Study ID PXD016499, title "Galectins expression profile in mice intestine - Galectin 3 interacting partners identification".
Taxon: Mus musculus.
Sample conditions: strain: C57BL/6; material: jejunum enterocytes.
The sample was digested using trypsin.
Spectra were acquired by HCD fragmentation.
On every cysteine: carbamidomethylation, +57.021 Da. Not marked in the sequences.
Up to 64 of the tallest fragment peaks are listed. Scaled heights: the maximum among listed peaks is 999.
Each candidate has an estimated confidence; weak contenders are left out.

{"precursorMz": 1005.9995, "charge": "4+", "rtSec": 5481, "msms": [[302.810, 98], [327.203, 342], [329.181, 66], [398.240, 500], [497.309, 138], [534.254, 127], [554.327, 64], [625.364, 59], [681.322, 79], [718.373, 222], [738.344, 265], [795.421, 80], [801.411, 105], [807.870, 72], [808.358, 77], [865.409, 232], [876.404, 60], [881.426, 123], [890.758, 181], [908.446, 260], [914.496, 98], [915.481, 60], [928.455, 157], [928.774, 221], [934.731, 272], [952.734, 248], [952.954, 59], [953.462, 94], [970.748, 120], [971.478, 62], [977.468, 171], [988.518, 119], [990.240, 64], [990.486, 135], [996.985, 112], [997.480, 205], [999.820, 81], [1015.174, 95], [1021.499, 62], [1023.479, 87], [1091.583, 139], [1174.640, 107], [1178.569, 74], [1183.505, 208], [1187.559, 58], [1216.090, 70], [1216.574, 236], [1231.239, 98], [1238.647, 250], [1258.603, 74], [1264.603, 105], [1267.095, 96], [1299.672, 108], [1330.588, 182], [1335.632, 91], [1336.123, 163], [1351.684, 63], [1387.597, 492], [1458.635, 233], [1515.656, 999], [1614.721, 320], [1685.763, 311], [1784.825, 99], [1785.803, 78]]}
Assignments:
718.373 → y8
865.409 → y9 +M[+15.9949]
1091.583 → y11 +II
1238.647 → y12 +F
795.421 → y15(2+) +THI
1187.559 → y22(2+)
1216.090 → y23(2+) +G
1264.603 → y34(3+)
329.181 → b3 +TQV
1299.672 → b11
1216.574 → b21(2+)
1267.095 → b22(2+) +T
1335.632 → b23(2+) +H
890.758 → b23(3+)
928.455 → b24(3+) +I
977.468 → b25(3+) +F
1015.174 → b26(3+) +I
801.411 → y9-CH4SO
914.496 → y10-CH4SO
1174.640 → y12-CH4SO
1178.569 → y22-H2O(2+)
908.446 → b16-H2O(2+)
1258.603 → b22-NH3(2+)
1336.123 → b23(2+) M+1
Peptide: TQVCGILREELYQGDAFHQADTHIFIIM[+15.9949]GASGDLAK
Est. probability: 90%
Theoretical neutral mass: 4019.9510 Da
Precursor error: +4.5 ppm
Intensity explained: 31%
Backbone bonds with an ion: 13 of 35
Taxon: Mus musculus
Order taken from the database: T1-Q2, C4-L11, Y12-Q13, D15-D21, G29-K36
Another precursor seems to contribute: NIVAVGAGFCDGLGFGDNTK, charge 2, m/z 1006.48; its peaks: b3 327.203, b4 398.240, b5 497.309, y5 534.254, b6 554.327, b7 625.364, y6 681.322, y7 738.344, y10 1023.479, y11 1183.505, y13 1387.597, y14 1458.635, y15 1515.656, y16 1614.721, y17 1685.763, y18 1784.825